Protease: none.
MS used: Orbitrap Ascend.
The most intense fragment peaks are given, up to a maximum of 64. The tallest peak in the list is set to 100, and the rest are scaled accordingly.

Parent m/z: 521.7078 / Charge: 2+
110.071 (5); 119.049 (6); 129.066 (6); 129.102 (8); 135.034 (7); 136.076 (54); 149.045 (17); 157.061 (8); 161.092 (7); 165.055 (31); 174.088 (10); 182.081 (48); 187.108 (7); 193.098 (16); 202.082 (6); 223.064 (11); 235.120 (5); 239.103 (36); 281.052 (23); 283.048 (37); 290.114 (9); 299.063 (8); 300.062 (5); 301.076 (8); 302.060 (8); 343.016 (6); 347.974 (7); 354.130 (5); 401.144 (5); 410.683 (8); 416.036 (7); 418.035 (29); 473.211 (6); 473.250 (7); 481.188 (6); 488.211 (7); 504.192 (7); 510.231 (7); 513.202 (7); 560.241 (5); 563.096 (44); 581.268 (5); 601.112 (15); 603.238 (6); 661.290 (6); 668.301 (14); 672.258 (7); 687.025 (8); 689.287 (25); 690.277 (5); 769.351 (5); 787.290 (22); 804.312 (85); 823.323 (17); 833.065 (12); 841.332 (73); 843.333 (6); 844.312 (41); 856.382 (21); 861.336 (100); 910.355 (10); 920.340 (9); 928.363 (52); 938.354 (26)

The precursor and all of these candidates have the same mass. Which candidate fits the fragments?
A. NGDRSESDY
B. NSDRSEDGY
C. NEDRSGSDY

B, namely NSDRSEDGY.

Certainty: high
Fragment matches: 136.08 immonium Y; 174.09 a2; 182.08 y1; 202.08 b2; 239.10 y2; 354.13 y3; 473.21 b4; 488.21 int. DRSE; 560.24 b5; 661.29 a6; 672.26 b6-NH3; 689.29 b6; 787.29 b7-NH3; 804.31 b7; 823.32 y7-H2O; 841.33 y7; 844.31 b8-NH3; 861.34 b8; 910.36 y8-H2O; 928.36 y8